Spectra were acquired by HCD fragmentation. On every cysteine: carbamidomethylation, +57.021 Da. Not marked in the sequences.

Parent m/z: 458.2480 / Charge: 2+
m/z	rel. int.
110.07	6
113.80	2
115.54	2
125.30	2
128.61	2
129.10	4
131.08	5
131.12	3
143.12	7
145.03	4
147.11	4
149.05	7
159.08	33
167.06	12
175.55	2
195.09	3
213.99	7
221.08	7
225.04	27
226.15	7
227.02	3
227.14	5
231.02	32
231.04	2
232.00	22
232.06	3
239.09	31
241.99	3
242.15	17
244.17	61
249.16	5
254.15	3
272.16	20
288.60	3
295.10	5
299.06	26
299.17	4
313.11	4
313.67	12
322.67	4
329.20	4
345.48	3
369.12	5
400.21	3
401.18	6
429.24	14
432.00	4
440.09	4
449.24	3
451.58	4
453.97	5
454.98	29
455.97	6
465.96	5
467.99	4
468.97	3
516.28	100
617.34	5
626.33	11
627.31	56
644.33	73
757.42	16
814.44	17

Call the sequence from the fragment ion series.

Precursor m/z = 458.2480, charge = 2+, neutral mass = 914.481 Da.

The y ladder begins at 19.018 (water plus a proton) and is read from the C-terminus:
y1 147.11: +128.09 = K
y2 244.17: +97.06 = P
y4 429.24: +185.07 = maybe A + N, or G + Q; order not shown
y5 516.28: +87.04 = S
y6 644.33: +128.05 = Q
y7 757.42: +113.09 = L/I
y8 814.44: +57.02 = G
From the final y ion to the whole peptide (MH+): 101.05 = T

b series | from N-terminus | start H+ (1.007):
b2 159.08: +158.07 = maybe A + S, or G + T; order not shown
b3 272.16: +113.08 = L/I
b4 400.21: +128.05 = Q

Together the steps give TGLQS[185.07]PK, with each open stretch written as its mass. Any L could be I.

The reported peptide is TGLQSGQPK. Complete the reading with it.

185.07 = GQ (calculated 185.080)
Peptide mass: 914.482 Da (calculated).

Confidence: 99%
Annotation:
y1-H2O+ 129.10
a2+ 131.08
y1+ 147.11
b2+ 159.08
y2-H2O+ 226.15
y2-NH3+ 227.14
int(LQ) 242.15
y2+ 244.17
b3-H2O+ 254.15
b3+ 272.16
int(GLQ) 299.17
y6-H2O++ 313.67
y6++ 322.67
b4+ 400.21
int(QSGQ) 401.18
y4+ 429.24
prec-H2O++ 449.24
y5+ 516.28
y6-H2O+ 626.33
y6-NH3+ 627.31
y6+ 644.33
y7+ 757.42
y8+ 814.44